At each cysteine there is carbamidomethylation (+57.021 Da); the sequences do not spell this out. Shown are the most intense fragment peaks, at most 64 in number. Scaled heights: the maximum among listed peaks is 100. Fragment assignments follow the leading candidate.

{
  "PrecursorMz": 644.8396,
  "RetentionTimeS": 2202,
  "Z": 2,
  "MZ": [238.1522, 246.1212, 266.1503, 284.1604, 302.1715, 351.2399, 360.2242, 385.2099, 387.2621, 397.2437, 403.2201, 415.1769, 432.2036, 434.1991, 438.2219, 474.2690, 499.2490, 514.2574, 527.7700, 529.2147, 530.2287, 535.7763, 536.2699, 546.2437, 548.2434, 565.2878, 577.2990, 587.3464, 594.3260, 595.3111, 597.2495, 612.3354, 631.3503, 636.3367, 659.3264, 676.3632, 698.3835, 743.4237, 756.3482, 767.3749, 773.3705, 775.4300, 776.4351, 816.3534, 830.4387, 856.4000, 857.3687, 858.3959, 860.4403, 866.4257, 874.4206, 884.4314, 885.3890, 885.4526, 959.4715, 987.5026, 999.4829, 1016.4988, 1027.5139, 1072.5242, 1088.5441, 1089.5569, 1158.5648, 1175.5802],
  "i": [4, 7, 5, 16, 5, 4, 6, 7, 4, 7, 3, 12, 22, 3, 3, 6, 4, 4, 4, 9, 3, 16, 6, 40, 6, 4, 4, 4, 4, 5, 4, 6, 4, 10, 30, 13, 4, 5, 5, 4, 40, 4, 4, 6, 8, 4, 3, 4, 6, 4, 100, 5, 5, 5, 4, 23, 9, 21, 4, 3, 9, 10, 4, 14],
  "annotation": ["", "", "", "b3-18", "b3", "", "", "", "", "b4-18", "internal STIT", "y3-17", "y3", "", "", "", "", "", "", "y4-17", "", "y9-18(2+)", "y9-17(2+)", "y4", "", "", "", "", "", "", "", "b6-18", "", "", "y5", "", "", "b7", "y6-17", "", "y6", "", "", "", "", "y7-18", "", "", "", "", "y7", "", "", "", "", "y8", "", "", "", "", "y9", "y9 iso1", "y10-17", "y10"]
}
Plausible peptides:
* ISTITNINPCR (0.99)
Modifications: only the fixed ones
Formula: C53H93N17O18S
Theoretical neutral mass: 1287.6605 Da
Precursor error: +3.2 ppm
Explained intensity: 63%
Cleavages seen: 8 of 10
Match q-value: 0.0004
Measured neutral mass: 1287.665 Da
Order not fixed by the main ion series: P9-R11

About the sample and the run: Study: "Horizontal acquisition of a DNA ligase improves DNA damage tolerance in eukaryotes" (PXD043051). The sample under study is from Adineta vaga. Digestion enzyme: trypsin. Source instrument: timsTOF Pro.